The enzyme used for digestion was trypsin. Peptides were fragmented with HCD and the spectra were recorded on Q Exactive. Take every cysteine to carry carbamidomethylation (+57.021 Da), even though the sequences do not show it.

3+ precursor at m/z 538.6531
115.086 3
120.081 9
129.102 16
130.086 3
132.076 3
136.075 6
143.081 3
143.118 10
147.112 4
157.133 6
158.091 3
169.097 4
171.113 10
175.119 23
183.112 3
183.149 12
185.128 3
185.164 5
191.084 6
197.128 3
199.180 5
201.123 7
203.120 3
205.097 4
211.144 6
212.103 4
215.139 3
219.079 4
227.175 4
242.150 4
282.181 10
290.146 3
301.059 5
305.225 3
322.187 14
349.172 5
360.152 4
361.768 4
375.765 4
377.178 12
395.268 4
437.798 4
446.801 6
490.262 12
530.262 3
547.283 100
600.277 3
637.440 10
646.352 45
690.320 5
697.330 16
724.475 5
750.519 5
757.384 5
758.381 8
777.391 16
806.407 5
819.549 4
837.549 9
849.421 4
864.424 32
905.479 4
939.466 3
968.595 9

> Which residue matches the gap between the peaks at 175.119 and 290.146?
Observed difference: 115.027. Matching residue: aspartate (D). Residue mass: 115.027.

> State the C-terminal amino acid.
Arginine [R].

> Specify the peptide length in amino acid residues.
Peptide length = 15 residues.

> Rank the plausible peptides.
KKVPLALSMVGLSDR, probability 99%

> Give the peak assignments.
175.12 [y(1)+]; 290.15 [y(2)+]; 377.18 [y(3)+]; 490.26 [y(4)+]; 547.28 [y(5)+]; 646.35 [y(6)+]; 777.39 [y(7)+]; 864.42 [y(8)+]; 129.10 [b(2)++]; 637.44 [b(6)+]; 750.52 [b(7)+]; 375.77 [b(7)++]; 837.55 [b(8)+]; 968.60 [b(9)+]; 158.09 [y(1)-NH3+]; 360.15 [y(3)-NH3+]; 819.55 [b(8)-H2O+]; 143.12 [internal-GL-CO]; 157.13 [internal-LA-CO]; 171.11 [internal-GL]; 183.11 [internal-LS-H2O]; 183.15 [internal-PL-CO]; 185.13 [internal-LA]; 191.08 [internal-SM-CO]; 197.13 [internal-VP]; 201.12 [internal-LS]; 211.14 [internal-PL]; 219.08 [internal-SM]; 282.18 [internal-PLA]; 395.27 [internal-PLAL]

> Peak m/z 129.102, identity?
Peak at m/z 129.102, assigned b(2)++: the first 2 residues (KK), charge 2+.

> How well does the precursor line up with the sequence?
Theory gives m/z 538.6518; the error is then +2.5 ppm.

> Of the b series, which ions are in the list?
b2, b6, b7, b8 and b9.